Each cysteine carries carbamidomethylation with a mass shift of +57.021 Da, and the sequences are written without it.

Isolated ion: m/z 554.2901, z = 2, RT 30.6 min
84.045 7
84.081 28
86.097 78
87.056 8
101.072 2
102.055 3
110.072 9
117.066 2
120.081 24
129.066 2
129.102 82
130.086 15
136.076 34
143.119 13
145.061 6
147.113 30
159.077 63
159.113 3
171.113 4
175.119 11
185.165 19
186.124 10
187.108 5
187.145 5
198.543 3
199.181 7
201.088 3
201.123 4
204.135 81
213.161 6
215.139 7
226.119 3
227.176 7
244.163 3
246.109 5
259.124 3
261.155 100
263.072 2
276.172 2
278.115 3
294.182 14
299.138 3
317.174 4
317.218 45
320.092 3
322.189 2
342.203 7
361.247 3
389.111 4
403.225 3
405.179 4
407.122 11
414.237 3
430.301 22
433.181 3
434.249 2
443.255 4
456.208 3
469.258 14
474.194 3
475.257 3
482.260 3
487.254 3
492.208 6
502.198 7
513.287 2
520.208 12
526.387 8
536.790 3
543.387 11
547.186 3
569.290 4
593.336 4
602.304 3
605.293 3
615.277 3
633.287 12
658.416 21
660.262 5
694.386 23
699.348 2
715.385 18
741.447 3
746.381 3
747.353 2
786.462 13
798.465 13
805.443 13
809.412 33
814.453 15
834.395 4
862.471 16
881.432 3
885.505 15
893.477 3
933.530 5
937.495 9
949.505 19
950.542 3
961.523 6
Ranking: {"SASGM(+15.99)DIIIGK": "99%"}
Calculated mass: 1106.5642 Da
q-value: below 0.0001
Fragment ions: y1 = 147.113, y2 = 204.135, y3 = 317.218, y4 = 430.301, y5 = 543.387, y6 = 658.416, y7 = 805.443, y7++ = 403.225, y8 = 862.471, y9 = 949.505, y9++ = 475.257, b2 = 159.077, b3 = 246.109, y1-H2O = 129.102, y1-NH3 = 130.086, y2-H2O = 186.124, y2-NH3 = 187.108, y7-CH4SO = 741.447, y9-CH4SO = 885.505, y9-CH4SO++ = 443.255, b6-H2O = 547.186, b7-H2O = 660.262, int(GM(+15.99)D) = 320.092, int(DII) = 342.203, int(SGM(+15.99)D) = 407.122, imm K-NH3 = 84.081, imm L/I = 86.097
Likely co-fragmented peptide: RQYPGLVFK [z=2] - y2 = 294.182, b5 = 602.304, b6 = 715.385, b7 = 814.453, b8 = 961.523

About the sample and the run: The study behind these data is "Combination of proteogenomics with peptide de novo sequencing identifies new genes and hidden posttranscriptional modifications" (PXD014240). Organism: Sordaria macrospora. Experimental condition: strain: R19027 (wild type); genotype: wild type; genome: PRJNA391581; material: mycelium; time: 7 days; medium: BMM liquid medium; method: trypsin digestion, pH 8. The protease here was trypsin.